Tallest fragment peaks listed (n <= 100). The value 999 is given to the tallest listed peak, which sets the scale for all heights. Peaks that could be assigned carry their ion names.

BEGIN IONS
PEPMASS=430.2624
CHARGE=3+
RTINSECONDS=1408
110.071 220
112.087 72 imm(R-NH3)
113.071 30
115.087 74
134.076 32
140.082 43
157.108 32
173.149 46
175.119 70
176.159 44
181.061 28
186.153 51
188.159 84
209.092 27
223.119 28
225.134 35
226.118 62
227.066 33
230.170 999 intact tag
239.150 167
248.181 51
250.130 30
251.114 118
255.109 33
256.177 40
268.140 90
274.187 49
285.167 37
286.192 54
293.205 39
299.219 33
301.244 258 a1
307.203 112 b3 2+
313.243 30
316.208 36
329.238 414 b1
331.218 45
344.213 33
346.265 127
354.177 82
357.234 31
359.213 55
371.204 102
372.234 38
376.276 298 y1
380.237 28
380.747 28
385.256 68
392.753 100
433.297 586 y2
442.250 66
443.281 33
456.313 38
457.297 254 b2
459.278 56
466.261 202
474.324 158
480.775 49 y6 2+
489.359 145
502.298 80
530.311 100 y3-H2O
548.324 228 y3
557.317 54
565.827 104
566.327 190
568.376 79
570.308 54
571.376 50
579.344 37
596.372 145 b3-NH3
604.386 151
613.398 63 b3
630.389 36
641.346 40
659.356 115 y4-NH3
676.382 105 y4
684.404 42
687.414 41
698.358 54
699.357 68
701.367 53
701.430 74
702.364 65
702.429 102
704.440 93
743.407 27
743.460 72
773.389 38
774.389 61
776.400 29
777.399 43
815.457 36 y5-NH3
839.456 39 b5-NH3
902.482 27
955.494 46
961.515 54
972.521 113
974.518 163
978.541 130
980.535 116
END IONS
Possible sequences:
  [TMT6plex]-VQRQDGK[TMT6plex], 99%
Formula: C49[13C]8H99N15[15N]2O16; Theoretical neutral mass: 1287.7665 Da; Precursor mass error: -0.9 ppm; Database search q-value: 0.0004; From protein: Cytoplasmic FMR1-interacting protein 2 (Cyfip2, Q5SQX6); Location: 1185-1191; Organism: Mus musculus; Precursor neutral mass: 1287.765 Da; Residues the ladder does not order: none

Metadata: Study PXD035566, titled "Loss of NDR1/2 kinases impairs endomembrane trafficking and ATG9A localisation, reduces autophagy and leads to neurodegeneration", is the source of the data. Sample from Mus musculus. The sample was digested using trypsin. The instrument in this experiment was Orbitrap Eclipse; ions were fragmented by HCD.